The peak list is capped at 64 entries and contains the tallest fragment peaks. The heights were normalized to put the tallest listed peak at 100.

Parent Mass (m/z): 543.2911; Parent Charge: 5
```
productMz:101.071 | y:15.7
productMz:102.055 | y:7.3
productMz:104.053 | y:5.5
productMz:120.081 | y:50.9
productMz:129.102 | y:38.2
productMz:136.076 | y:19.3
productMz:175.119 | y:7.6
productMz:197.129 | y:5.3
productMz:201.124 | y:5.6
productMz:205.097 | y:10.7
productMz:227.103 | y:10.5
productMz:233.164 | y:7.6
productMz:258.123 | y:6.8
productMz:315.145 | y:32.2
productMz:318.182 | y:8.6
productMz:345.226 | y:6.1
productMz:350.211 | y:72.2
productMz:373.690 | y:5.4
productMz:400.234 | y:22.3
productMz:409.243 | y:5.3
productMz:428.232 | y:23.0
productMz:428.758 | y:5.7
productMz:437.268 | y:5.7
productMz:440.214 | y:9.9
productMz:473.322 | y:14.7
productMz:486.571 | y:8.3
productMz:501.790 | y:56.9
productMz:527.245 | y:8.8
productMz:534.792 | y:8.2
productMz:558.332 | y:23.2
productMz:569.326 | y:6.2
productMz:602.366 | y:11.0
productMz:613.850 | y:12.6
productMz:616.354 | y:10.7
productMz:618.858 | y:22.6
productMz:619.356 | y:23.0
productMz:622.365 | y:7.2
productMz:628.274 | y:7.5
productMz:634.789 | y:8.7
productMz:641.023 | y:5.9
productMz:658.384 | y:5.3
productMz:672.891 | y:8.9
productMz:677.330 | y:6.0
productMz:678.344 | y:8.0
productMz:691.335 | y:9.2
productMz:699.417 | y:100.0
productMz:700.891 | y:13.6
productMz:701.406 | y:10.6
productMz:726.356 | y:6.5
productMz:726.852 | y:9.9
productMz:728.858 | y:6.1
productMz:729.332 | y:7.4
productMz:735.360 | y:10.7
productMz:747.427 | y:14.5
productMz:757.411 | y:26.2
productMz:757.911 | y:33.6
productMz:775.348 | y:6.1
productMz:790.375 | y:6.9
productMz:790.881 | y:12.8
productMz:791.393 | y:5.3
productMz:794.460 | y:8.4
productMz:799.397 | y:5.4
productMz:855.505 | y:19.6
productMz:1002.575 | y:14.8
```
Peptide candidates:
1. QAKEMGFSDKYLAQIFGVPEKAVR [probable, 90%]
Formula: C123H194N32O35S; Precursor error: +3.2 ppm; Organism: Akkermansia muciniphila; Order taken from the database: Q1-F7, S8-A13, G17-V18, A22-V23
Annotated peaks:
```
productMz:101.071 | y:15.7 | ann:a1+
productMz:102.055 | y:7.3 | ann:immonium E
productMz:104.053 | y:5.5 | ann:immonium M
productMz:120.081 | y:50.9 | ann:immonium F
productMz:129.102 | y:38.2 | ann:?
productMz:136.076 | y:19.3 | ann:immonium Y
productMz:175.119 | y:7.6 | ann:y1+
productMz:197.129 | y:5.3 | ann:internal VP
productMz:201.124 | y:5.6 | ann:?
productMz:205.097 | y:10.7 | ann:internal GF
productMz:227.103 | y:10.5 | ann:internal PE
productMz:233.164 | y:7.6 | ann:?
productMz:258.123 | y:6.8 | ann:?
productMz:315.145 | y:32.2 | ann:?
productMz:318.182 | y:8.6 | ann:internal IFG
productMz:345.226 | y:6.1 | ann:y3+
productMz:350.211 | y:72.2 | ann:y6++
productMz:373.690 | y:5.4 | ann:?
productMz:400.234 | y:22.3 | ann:?
productMz:409.243 | y:5.3 | ann:?
productMz:428.232 | y:23.0 | ann:?
productMz:428.758 | y:5.7 | ann:?
productMz:437.268 | y:5.7 | ann:?
productMz:440.214 | y:9.9 | ann:b4-NH3+
productMz:473.322 | y:14.7 | ann:y4+
productMz:486.571 | y:8.3 | ann:?
productMz:501.790 | y:56.9 | ann:y9++
productMz:527.245 | y:8.8 | ann:?
productMz:534.792 | y:8.2 | ann:?
productMz:558.332 | y:23.2 | ann:y10++
productMz:569.326 | y:6.2 | ann:?
productMz:602.366 | y:11.0 | ann:y5+
productMz:613.850 | y:12.6 | ann:y11-NH3++
productMz:616.354 | y:10.7 | ann:?
productMz:618.858 | y:22.6 | ann:?
productMz:619.356 | y:23.0 | ann:?
productMz:622.365 | y:7.2 | ann:y11++
productMz:628.274 | y:7.5 | ann:b6-NH3+
productMz:634.789 | y:8.7 | ann:b11-NH3++
productMz:641.023 | y:5.9 | ann:y17+++
productMz:658.384 | y:5.3 | ann:?
productMz:672.891 | y:8.9 | ann:?
productMz:677.330 | y:6.0 | ann:?
productMz:678.344 | y:8.0 | ann:?
productMz:691.335 | y:9.2 | ann:b12-NH3++
productMz:699.417 | y:100.0 | ann:y6+
productMz:700.891 | y:13.6 | ann:?
productMz:701.406 | y:10.6 | ann:?
productMz:726.356 | y:6.5 | ann:b13-H2O++
productMz:726.852 | y:9.9 | ann:b13-NH3++
productMz:728.858 | y:6.1 | ann:?
productMz:729.332 | y:7.4 | ann:?
productMz:735.360 | y:10.7 | ann:b13++
productMz:747.427 | y:14.5 | ann:?
productMz:757.411 | y:26.2 | ann:?
productMz:757.911 | y:33.6 | ann:?
productMz:775.348 | y:6.1 | ann:b7-NH3+
productMz:790.375 | y:6.9 | ann:b14-H2O++
productMz:790.881 | y:12.8 | ann:b14-NH3++
productMz:791.393 | y:5.3 | ann:?
productMz:794.460 | y:8.4 | ann:?
productMz:799.397 | y:5.4 | ann:b14++
productMz:855.505 | y:19.6 | ann:y8+
productMz:1002.575 | y:14.8 | ann:y9+
```

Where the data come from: The sample was taken from Akkermansia muciniphila ATCC BAA-835. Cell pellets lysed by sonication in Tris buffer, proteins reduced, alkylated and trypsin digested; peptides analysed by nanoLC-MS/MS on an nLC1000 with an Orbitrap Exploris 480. The sample: strain: MucT (ATCC BAA-835); material: cells; medium: basal medium; treatment: vehicle control; time: 12 h. Proteolytic enzyme: trypsin. Tandem mass spectra were obtained on Orbitrap Exploris 480 by means of HCD fragmentation.